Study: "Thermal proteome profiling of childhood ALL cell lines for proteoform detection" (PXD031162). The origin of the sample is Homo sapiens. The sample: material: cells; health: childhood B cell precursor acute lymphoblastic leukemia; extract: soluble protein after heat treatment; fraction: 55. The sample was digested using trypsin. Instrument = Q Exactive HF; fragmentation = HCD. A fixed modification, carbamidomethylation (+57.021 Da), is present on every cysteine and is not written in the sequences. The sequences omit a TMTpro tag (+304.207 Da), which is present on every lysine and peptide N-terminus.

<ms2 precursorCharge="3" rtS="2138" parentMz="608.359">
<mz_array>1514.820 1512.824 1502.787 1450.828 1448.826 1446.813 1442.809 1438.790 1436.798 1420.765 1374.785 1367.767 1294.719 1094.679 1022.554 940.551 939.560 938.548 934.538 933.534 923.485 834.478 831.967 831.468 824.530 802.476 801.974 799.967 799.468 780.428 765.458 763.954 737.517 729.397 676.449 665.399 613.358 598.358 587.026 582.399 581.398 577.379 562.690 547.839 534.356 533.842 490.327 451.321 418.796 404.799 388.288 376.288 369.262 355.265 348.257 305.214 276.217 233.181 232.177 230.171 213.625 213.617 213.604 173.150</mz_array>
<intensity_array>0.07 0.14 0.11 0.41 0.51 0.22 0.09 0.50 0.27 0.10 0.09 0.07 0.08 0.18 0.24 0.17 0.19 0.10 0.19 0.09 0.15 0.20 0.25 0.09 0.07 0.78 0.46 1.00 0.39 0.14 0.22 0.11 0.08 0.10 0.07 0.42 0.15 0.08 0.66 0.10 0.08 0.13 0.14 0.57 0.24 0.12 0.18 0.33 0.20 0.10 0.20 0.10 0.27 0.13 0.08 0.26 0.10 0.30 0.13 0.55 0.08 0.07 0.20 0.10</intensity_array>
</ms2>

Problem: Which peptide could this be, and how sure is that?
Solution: KVE(me)DMM(ox)K [85%]; other [15%]

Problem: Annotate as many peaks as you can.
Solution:
587.03 → prec-64(3+)
547.84 → b4(2+)
665.40 → y3-64
451.32 → y1
369.26 → b1(2+)
305.21 → whole tag
534.36 → y2-64
1022.55 → y6-64
418.80 → b2(2+)
1094.68 → b4
490.33 → b3(2+)
613.36 → b5(2+)
923.49 → y5-64
780.43 → y4-64
729.40 → y3
737.52 → b1
598.36 → y2

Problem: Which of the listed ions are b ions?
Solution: b1, b2, b3, b4 and b5.

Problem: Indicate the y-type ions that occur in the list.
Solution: y1, y2 and y3.

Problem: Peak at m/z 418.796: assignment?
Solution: mz=418.796; ion=b2(2+); description=the first 2 residues (KV), charge 2+

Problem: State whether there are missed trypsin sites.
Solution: 1, C-terminal to K1.